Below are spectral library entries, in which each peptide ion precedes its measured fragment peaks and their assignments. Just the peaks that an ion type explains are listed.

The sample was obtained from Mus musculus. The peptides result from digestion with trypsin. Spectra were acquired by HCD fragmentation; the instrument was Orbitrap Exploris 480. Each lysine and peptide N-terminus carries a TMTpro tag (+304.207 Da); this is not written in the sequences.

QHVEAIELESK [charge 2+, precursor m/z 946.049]
305.2164 58 tag ion
433.2759 92 b1
451.3235 52 y1
538.3561 55 y2
542.3406 18 a2
570.3358 100 b2
641.4100 16 a3
667.4011 25 y3
669.4033 69 b3
780.4836 42 y4
798.4491 45 b4
869.4833 59 b5
909.5283 36 y5
982.5704 40 b6
1022.6176 14 y6
1093.6521 22 y7
1111.6151 17 b7
1222.6915 15 y8
Certainty: 99%

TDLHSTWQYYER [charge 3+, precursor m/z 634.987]
136.0765 14 immonium Y
158.0934 4 y1-NH3
159.0927 16 immonium W
175.1201 38 y1
207.0887 4 internal HS-H2O
223.1569 4 internal LH-CO
225.0996 5 internal HS
251.1521 8 internal LH
265.1201 2 internal YE-CO
287.1372 4 y2-NH3
293.1157 3 internal YE
304.1637 5 y2
305.2161 6 tag ion
315.1469 5 internal WQ
320.1737 2 internal LHS-H2O
338.1848 2 internal LHS
386.2230 13 b4(2+)
406.2650 4 b1
416.1958 2 internal TWQ
420.7334 12 b5-H2O(2+)
429.7387 8 b5(2+)
450.2015 4 y3-NH3
467.2277 8 y3
471.2586 5 b6-H2O(2+)
480.2628 4 b6(2+)
521.2930 100 b2
606.3823 11 a3
613.2656 2 y4-NH3
626.2853 4 y9-H2O(2+)
628.9814 3 parent-H2O(3+)
630.2922 18 y4
637.3337 3 b8(2+)
740.3403 3 y5-H2O
741.3226 6 y5-NH3
743.4431 2 a4
758.3521 21 y5
771.4370 5 b4
944.4318 34 y6
1027.4708 3 y7-H2O
1045.4803 28 y7
1114.5021 7 y8-H2O
1132.5133 54 y8
1251.5640 2 y9-H2O
1252.5625 3 y9-H2O+i
1269.5726 7 y9
Certainty: 99%

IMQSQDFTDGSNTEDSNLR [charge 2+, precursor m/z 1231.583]
158.0932 3 y1-NH3
175.1202 20 y1
271.1786 4 y2-NH3
288.2054 3 y2
305.2154 21 tag ion
385.2221 3 y3-NH3
390.3060 28 a1
402.2491 7 y3
418.3012 47 b1
471.2724 3 y4-H2O
489.2813 74 y4
521.3491 3 a2
549.3428 19 b2
587.2827 3 y5-NH3
604.3087 12 y5
649.4069 6 a3
677.4023 23 b3
736.4398 3 a4
764.4346 7 b4
834.3989 5 y7
864.5026 3 a5
874.4845 3 b5-H2O
892.4950 7 b5
931.4189 5 y8-NH3
948.4401 3 y8
1007.5215 22 b6
1035.4788 5 y9
1074.4911 6 y10-H2O
1092.4990 100 y10
1154.5905 7 b7
1207.5286 7 y11
1222.5801 4 parent-H2O(2+)
1223.0734 9 parent-NH3(2+)
1308.5770 6 y12
1353.6414 3 b9-NH3
1370.6672 13 b9
1427.6797 3 b10
1455.6436 32 y13
1553.6482 4 y14-NH3
1570.6750 8 y14
1698.7327 5 y15
1785.7637 12 y16
1896.7988 3 y17-NH3
1913.8190 4 y17
2044.8577 11 y18
Certainty: 99%